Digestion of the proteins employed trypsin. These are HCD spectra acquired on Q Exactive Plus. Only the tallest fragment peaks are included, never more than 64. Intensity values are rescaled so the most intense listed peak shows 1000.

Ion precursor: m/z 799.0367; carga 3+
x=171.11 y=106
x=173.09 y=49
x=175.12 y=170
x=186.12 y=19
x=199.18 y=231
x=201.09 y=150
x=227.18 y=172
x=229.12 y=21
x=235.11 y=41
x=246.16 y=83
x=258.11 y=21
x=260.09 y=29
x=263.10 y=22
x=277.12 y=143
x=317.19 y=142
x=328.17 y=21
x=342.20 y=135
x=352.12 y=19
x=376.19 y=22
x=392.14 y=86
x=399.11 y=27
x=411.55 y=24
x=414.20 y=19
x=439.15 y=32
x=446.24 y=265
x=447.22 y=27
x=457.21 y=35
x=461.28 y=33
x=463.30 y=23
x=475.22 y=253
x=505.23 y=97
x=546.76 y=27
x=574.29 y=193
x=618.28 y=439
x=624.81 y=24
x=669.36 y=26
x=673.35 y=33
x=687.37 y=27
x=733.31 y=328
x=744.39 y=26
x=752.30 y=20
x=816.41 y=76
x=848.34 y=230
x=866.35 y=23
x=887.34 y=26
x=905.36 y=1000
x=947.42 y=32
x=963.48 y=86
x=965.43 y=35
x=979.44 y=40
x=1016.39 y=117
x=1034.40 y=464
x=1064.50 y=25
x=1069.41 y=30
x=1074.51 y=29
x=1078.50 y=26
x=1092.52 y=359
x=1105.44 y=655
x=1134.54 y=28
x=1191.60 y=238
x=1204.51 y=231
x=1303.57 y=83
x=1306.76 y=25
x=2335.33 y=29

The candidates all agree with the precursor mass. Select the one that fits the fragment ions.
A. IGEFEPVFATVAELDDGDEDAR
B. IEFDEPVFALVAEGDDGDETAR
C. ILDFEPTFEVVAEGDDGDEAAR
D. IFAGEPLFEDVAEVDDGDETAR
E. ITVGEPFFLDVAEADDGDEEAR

(C)

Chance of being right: 99%
Annotation: y1 (175.12), y2 (246.16), y3 (317.19), y4 (446.24), y6 (618.28), y7 (733.31), y8 (848.34), y9 (905.36), y10 (1034.40), y11 (1105.44), y12 (1204.51), y13 (1303.57), b2 (227.18), b3 (342.20), b7 (816.41), b8 (963.48), b9 (1092.52), b10 (1191.60), y10-18 (1016.39), b9-18 (1074.51), a2 (199.18), int(VA) (171.11), int(AE-28) (173.09), int(AE) (201.09), int(LD) (229.12), int(DF-28) (235.11), int(AEG) (258.11), int(DF) (263.10), int(FE) (277.12), int(LDF) (376.19), int(DFE) (392.14), int(FEPT) (475.22), int(LDFE) (505.23), int(PTFEV) (574.29), int(PTFEVV) (673.35)